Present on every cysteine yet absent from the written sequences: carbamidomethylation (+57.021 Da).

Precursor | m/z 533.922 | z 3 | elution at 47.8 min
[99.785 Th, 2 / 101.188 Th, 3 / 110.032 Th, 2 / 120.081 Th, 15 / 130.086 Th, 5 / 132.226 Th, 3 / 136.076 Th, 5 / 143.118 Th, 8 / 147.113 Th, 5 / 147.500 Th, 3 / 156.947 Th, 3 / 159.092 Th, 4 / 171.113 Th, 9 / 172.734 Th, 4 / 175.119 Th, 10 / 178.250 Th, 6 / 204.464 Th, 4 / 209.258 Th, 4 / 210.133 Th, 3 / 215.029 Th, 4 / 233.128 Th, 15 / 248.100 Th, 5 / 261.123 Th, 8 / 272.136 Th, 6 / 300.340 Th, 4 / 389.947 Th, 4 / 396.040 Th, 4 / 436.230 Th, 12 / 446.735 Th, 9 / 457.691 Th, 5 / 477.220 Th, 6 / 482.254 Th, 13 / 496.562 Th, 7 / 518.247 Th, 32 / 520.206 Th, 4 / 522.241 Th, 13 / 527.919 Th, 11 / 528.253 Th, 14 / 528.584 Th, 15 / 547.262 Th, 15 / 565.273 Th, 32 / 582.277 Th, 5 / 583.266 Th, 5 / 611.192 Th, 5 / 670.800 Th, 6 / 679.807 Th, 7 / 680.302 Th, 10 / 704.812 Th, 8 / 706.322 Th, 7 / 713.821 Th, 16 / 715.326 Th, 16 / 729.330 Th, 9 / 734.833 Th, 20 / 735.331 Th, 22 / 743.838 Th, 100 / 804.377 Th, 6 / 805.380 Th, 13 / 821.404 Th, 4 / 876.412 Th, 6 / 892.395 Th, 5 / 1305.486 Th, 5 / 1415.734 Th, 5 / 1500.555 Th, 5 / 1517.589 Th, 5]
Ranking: unknown

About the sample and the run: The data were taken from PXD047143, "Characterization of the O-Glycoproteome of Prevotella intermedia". Sample: Prevotella intermedia ATCC 25611 = DSM 20706. Conditions of this sample: strain: ATCC 25611. Proteolysis: trypsin. Spectrometer: Orbitrap Fusion Lumos.